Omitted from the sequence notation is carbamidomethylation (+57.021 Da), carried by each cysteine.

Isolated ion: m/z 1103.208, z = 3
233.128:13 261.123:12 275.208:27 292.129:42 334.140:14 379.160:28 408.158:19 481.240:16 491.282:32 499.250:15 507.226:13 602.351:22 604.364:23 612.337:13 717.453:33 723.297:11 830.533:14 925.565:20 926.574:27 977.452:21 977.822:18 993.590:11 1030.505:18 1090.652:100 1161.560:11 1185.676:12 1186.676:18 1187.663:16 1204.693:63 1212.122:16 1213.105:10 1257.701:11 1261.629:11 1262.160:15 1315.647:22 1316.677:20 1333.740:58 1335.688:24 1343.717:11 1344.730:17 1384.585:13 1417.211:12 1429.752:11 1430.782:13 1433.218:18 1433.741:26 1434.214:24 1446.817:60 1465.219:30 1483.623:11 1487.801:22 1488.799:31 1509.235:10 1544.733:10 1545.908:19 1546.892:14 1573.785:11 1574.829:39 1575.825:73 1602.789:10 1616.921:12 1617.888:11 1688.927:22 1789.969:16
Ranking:
1. GYASPYM(ox)VTDSDKMEAVLENPYILITDKK (probable, 95%)
Modified residues: oxidation on M7
Molecular formula: C147H231N33O49S2
Calculated mass: 3306.6040 Da
Matched intensity: 46%
Backbone bonds with an ion: 14 of 28
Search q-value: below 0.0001
Source protein: Chaperonin GroEL (groEL, A0ABM5LTA9)
Fragment annotation:
233.128 13 int(PY-CO)
261.123 12 int(PY)
275.208 27 y2
292.129 42 b3
334.140 14 ?
379.160 28 b4
408.158 19 int(PYM(ox))
481.240 16 ?
491.282 32 y4
499.250 15 ?
507.226 13 int(PYM(ox)V)
602.351 22 ?
604.364 23 y5
612.337 13 ?
717.453 33 y6
723.297 11 int(PYM(ox)VTD)
830.533 14 y7
925.565 20 ?
926.574 27 ?
977.452 21 ?
977.822 18 ?
993.590 11 y8
1030.505 18 ?
1090.652 100 y9
1161.560 11 ?
1185.676 12 ?
1186.676 18 y10-H2O
1187.663 16 y10-NH3
1204.693 63 y10
1212.122 16 y21++
1213.105 10 ?
1257.701 11 ?
1261.629 11 ?
1262.160 15 ?
1315.647 22 ?
1316.677 20 ?
1333.740 58 y11
1335.688 24 ?
1343.717 11 ?
1344.730 17 ?
1384.585 13 ?
1417.211 12 ?
1429.752 11 ?
1430.782 13 ?
1433.218 18 ?
1433.741 26 ?
1434.214 24 ?
1446.817 60 y12
1465.219 30 y25++
1483.623 11 ?
1487.801 22 ?
1488.799 31 ?
1509.235 10 ?
1544.733 10 ?
1545.908 19 ?
1546.892 14 ?
1573.785 11 ?
1574.829 39 ?
1575.825 73 ?
1602.789 10 ?
1616.921 12 y14
1617.888 11 ?
1688.927 22 ?
1789.969 16 ?

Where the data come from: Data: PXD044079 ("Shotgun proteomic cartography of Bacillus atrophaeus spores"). Source species: Bacillus atrophaeus ATCC 9372. The sample: strain: ATCC 9372; material: spores; extract: SDS-PAGE single band, trypsin digest. Enzymatic digestion was performed using trypsin. Run on Q Exactive HF.